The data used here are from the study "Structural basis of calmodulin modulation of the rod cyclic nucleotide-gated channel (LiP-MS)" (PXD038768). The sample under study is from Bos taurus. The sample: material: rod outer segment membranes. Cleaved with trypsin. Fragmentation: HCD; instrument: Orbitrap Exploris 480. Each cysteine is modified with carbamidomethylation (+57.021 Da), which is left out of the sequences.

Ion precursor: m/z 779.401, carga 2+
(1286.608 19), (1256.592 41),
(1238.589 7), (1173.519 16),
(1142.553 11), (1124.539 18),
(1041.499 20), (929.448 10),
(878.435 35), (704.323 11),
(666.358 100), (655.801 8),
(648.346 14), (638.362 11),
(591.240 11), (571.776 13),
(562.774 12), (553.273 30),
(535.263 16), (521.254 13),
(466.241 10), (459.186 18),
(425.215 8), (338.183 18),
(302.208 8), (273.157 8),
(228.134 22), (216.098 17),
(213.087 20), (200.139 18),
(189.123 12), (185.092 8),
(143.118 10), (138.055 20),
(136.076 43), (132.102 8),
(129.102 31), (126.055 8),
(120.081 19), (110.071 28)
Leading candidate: SIHSQLPDYTNIGL
ID confidence: very strong
Chemical formula: C69H108N18O23; Calculated monoisotopic mass: 1556.7835 Da; Cleavages seen: 10 of 13; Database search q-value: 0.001; Species: Bos taurus; Observed mass: 1556.787 Da; Residues whose order the peaks leave open: S1-H3, P7-D8
Fragment matches: 110.071 immonium H | 132.102 y1 | 136.076 immonium Y | 185.092 PD-CO internal | 189.123 y2 | 200.139 NI-CO internal | 213.087 PD internal | 216.098 SQ internal | 228.134 NI internal | 302.208 y3 | 338.183 b3 | 425.215 b4 | 466.241 IHSQ internal | 521.254 b9 2+ | 535.263 b5-H2O | 553.273 b5 | 562.774 b10-H2O 2+ | 571.776 b10 2+ | 591.240 PDYTN internal | 638.362 a6 | 648.346 b6-H2O | 666.358 b6 | 704.323 PDYTNI internal | 878.435 b8 | 1041.499 b9 | 1124.539 b10-H2O | 1142.553 b10 | 1238.589 b11-H2O | 1256.592 b11